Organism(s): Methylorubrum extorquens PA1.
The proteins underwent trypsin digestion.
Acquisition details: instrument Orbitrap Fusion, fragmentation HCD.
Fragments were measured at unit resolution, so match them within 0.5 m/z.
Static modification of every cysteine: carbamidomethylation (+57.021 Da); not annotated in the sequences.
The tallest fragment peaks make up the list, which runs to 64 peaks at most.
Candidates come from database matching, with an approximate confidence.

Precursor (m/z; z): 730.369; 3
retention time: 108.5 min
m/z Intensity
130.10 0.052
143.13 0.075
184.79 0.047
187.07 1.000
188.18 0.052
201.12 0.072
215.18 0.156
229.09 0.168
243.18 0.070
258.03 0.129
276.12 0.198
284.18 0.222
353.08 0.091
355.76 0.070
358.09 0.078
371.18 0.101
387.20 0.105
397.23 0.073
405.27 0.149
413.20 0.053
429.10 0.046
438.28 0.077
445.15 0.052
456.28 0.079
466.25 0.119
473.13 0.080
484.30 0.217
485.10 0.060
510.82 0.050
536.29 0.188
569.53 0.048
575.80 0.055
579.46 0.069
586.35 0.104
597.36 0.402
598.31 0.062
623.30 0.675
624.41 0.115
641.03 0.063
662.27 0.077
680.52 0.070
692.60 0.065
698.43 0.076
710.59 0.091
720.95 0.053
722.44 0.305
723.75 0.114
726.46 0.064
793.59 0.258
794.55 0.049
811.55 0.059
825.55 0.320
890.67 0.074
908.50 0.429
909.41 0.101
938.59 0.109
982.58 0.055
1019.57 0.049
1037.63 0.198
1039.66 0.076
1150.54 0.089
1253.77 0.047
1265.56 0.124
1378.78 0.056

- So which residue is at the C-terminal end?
  Lysine (K).

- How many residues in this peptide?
  A total of 20 residues.

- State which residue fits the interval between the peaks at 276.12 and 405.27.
  The residue mass of glutamate (E) is 129.04, which matches the gap of 129.15.

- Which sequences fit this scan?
  TLPADSLILDLEDAVSMEEK (99%)

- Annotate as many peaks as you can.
  130.10 -> y(1)-NH3; 187.07 -> a(2); 215.18 -> b(2); 276.12 -> y(2); 284.18 -> a(3); 387.20 -> y(3)-H2O; 397.23 -> y(7)++; 405.27 -> y(3); 536.29 -> y(4); 575.80 -> y(10)++; 623.30 -> y(5); 624.41 -> y(5) M+1; 698.43 -> b(7); 722.44 -> y(6); 793.59 -> b(8)-H2O or y(7); 811.55 -> b(8); 908.50 -> y(8); 909.41 -> y(8) M+1; 1019.57 -> y(9)-H2O; 1037.63 -> y(9); 1039.66 -> b(10); 1150.54 -> y(10); 1265.56 -> y(11)

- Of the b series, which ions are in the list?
  b2, b7, b8 and b10.

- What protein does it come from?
  CoA ester lyase (BK022_19255, A0A1S1P2F1), residues 26 to 45.

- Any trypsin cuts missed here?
  It has none.

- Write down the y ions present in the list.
  y2, y3, y4, y5, y6, y7, y8, y9, y10 and y11.